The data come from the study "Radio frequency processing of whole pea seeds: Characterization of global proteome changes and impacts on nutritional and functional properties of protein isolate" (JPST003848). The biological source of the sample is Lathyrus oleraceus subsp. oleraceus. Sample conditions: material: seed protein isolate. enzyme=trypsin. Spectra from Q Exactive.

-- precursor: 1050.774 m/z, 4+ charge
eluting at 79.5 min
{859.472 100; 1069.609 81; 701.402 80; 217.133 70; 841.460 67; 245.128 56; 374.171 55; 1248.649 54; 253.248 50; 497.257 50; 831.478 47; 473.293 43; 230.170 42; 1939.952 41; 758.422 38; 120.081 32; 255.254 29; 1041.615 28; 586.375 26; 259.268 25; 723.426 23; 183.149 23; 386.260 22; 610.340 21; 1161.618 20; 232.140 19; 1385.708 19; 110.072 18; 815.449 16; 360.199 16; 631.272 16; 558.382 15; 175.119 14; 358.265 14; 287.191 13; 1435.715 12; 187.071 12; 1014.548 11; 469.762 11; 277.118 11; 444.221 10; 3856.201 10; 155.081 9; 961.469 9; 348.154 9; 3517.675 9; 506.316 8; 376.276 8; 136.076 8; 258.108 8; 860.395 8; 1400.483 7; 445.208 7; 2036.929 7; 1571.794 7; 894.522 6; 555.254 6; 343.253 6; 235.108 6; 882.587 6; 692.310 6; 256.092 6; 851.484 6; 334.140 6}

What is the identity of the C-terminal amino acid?
Arginine (R)

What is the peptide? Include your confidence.
1. (tmt)-GVSIDGTPLPFEAGEIDFGEPGTNGQHSFYQLIHQGR | confident

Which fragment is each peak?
{"175.119": "y(1)+", "232.140": "y(2)+", "360.199": "y(3)+", "497.257": "y(4)+", "610.340": "y(5)+", "723.426": "y(6)+", "851.484": "y(7)+", "1014.548": "y(8)+", "1161.618": "y(9)+", "1248.649": "y(10)+", "1385.708": "y(11)+", "1939.952": "y(17)+", "287.191": "b(1)+", "386.260": "b(2)+", "473.293": "b(3)+", "586.375": "b(4)+", "701.402": "b(5)+", "758.422": "b(6)+", "859.472": "b(7)+", "1069.609": "b(9)+", "961.469": "y(17)-H2O++", "841.460": "b(7)-H2O+", "358.265": "a(2)+", "558.382": "a(4)+", "831.478": "a(7)+", "1041.615": "a(9)+", "155.081": "internal PG", "187.071": "internal GE", "217.133": "internal PF-CO", "235.108": "internal SF", "245.128": "internal PF", "258.108": "internal EAG", "277.118": "internal FE", "334.140": "internal FGE", "348.154": "internal FEA", "374.171": "internal PFE", "445.208": "internal PFEA", "555.254": "internal PGTNGQ", "631.272": "internal PFEAGE", "110.072": "immonium H", "120.081": "immonium F", "136.076": "immonium Y", "230.170": "tag ion"}

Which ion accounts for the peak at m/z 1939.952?
m/z 1939.952 is identified as y(17)+, representing the last 17 residues (PGTNGQHSFYQLIHQGR), charge 1+.

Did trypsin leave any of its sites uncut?
Zero missed sites.

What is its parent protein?
Glucose-6-phosphate isomerase (KIW84_011990, A0A9D5BGD5, Pisum sativum), residues 375 to 411.